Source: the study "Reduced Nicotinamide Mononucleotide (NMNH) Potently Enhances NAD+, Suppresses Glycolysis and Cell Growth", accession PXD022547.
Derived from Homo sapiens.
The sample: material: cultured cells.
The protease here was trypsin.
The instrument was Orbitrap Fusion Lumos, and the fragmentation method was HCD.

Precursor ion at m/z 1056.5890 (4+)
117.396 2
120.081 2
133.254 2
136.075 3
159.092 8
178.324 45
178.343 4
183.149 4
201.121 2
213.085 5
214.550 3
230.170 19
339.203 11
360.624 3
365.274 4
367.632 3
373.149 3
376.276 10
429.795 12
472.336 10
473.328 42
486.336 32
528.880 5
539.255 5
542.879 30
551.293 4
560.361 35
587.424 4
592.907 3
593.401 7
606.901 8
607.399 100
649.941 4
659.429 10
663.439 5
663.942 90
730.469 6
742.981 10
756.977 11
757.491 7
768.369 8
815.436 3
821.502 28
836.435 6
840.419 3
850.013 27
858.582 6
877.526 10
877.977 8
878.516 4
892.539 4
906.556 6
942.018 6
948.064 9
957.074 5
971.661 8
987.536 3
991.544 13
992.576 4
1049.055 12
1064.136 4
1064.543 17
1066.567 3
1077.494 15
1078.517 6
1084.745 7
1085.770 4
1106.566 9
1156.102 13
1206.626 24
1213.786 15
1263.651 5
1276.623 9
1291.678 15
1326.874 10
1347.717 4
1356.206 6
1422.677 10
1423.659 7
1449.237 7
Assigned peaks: 376.276: y_1 +K[TMT6plex], 473.328: y_2 +P, 560.361: y_3 +S, 659.429: y_4 +V, 730.469: y_5 +A, 877.526: y_6 +F, 877.977: y_12++, 942.018: y_13++ +Q, 991.544: y_14++ +V, 1049.055: y_15++ +D, 1106.566: y_16++ +D, 1156.102: y_17++ +V, 1206.626: y_18++ +T, 1291.678: y_20++ +GL, 1356.206: y_21++ +E, 1449.237: y_22++ +W, 587.424: b_1 +[TMT6plex]-K[TMT6plex], 858.582: b_4 +GLT, 429.795: b_4++, 971.661: b_5 +L, 486.336: b_5++, 1084.745: b_6 +I, 542.879: b_6++, 1213.786: b_7 +E, 607.399: b_7++, 1326.874: b_8 +L, 663.942: b_8++, 756.977: b_9++ +W, 821.502: b_10++ +E, 850.013: b_11++ +G, 906.556: b_12++ +L, 957.074: b_13++ +T, 1064.136: b_15++ +VD, 948.064: b_13-H2O++, 373.149: internal WEG, 120.081: F immonium, 159.092: W immonium, 230.170: whole tag
Plausible peptides: {"[TMT6plex]-K[TMT6plex]GLTLIELWEGLTVDDVQK[TMT6plex]STGC[Carbamidomethyl]DFAVSPK[TMT6plex]": "very strong, 99%"}
Chemical formula: C179[13C]16H316N40[15N]4O56S; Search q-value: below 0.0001; From protein: Succinyl-CoA:3-ketoacid coenzyme A transferase 1, mitochondrial (OXCT1, P55809); Protein's organism: Homo sapiens; Measured neutral mass: 4222.327 Da